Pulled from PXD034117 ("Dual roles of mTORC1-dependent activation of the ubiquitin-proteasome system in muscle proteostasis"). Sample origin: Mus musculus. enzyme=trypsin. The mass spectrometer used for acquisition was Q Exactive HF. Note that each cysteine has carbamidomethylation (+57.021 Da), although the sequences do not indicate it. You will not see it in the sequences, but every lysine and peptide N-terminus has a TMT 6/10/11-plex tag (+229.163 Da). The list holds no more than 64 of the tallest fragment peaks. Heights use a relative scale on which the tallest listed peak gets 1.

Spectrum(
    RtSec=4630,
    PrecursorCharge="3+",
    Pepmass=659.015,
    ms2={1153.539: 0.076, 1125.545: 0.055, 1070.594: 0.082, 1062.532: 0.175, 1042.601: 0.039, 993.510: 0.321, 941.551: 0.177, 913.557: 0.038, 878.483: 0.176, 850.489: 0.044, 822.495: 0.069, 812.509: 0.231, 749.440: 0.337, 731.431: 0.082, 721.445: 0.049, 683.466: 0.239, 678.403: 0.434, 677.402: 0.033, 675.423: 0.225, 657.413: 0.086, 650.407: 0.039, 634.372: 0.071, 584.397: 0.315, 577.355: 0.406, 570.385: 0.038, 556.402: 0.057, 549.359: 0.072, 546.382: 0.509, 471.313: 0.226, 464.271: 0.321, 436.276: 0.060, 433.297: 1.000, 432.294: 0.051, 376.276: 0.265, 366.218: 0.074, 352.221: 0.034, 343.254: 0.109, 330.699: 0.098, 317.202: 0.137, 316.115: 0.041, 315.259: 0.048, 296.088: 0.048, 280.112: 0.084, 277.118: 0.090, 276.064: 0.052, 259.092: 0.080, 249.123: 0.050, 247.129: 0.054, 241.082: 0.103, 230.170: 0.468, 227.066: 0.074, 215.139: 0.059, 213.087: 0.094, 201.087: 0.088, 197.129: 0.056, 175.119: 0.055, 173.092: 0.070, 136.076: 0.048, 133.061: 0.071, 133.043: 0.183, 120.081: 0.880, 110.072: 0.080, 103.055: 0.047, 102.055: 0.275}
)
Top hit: SFLTAEDCFELGK 99%
Molecular formula: C83[13C]8H141N17[15N]2O27S | Bond coverage: 12 of 12 | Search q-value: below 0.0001 | Protein match: Prolyl 4-hydroxylase subunit alpha-1 (P4ha1, Q60715) | Position in protein: 160-172 | Measured neutral mass: 1974.023 Da | Order not fixed by the main ion series: none
What each peak is:
mz,ion
376.276,y1
433.297,y2
546.382,y3
675.423,y4
822.495,y5
317.202,b1
464.271,b2
577.355,b3
678.403,b4
749.440,b5
878.483,b6
993.510,b7
1153.539,b8
657.413,y4-H2O
731.431,b5-H2O
436.276,a2
549.359,a3
650.407,a4
721.445,a5
850.489,a6
1125.545,a8
173.092,int TA
197.129,int LT-H2O
201.087,int AE
215.139,int LT
249.123,int FE-CO
276.064,int DC
277.118,int FE
316.115,int AED
102.055,immonium E
120.081,immonium F
133.043,immonium C(cam)
230.170,intact tag